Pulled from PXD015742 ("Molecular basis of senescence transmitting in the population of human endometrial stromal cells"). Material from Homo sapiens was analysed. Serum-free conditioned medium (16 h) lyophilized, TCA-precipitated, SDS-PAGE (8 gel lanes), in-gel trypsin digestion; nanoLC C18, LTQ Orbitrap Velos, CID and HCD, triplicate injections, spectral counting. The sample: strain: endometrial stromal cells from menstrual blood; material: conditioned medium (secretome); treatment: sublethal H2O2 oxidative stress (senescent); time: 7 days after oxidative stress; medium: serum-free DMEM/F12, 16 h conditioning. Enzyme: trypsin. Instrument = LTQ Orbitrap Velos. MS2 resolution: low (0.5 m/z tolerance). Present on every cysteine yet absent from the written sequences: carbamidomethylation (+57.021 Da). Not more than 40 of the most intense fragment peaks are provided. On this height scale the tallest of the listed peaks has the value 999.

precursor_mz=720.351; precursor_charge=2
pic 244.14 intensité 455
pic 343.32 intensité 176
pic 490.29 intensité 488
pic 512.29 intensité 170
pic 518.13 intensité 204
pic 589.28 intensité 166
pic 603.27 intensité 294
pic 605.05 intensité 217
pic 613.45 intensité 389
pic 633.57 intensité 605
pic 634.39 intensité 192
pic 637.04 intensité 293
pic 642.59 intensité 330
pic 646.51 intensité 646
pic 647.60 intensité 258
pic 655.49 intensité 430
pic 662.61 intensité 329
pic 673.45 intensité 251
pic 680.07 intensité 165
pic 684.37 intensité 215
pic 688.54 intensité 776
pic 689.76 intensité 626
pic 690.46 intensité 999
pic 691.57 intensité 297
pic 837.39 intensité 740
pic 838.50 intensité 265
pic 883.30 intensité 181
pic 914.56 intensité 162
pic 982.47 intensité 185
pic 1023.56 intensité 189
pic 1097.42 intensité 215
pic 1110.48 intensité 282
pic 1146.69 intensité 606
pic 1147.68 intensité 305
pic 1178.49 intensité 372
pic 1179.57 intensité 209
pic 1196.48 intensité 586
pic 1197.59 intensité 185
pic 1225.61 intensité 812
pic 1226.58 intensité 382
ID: TIDSWM[+15.9949]SIM[+15.9949]VPK 99%
Monoisotopic mass: 1438.6836 Da
Matched intensity: 51%
Cleavages seen: 8 of 11
Protein: Glia-derived nexin (SERPINE2, P07093)
Species: Homo sapiens
Order not shown by the fragments: T1-I2, S7-I8, P11-K12
Peak assignments:
- 690.46: y6
- 1225.61: y10
- 837.39: y7
- 1196.48: b10
- 490.29: y4
- 244.14: y2
- 613.45: y10^2+
- 1226.58: y10 13C
- 1178.49: b10-H2O
- 691.57: y6 13C
- 603.27: b5 or y5
- 1110.48: y9
- 838.50: y7 13C
- 1097.42: b9
- 1179.57: b10-H2O 13C
- 1023.56: y8
- 1197.59: b10 13C
- 343.32: y3
- 512.29: y8^2+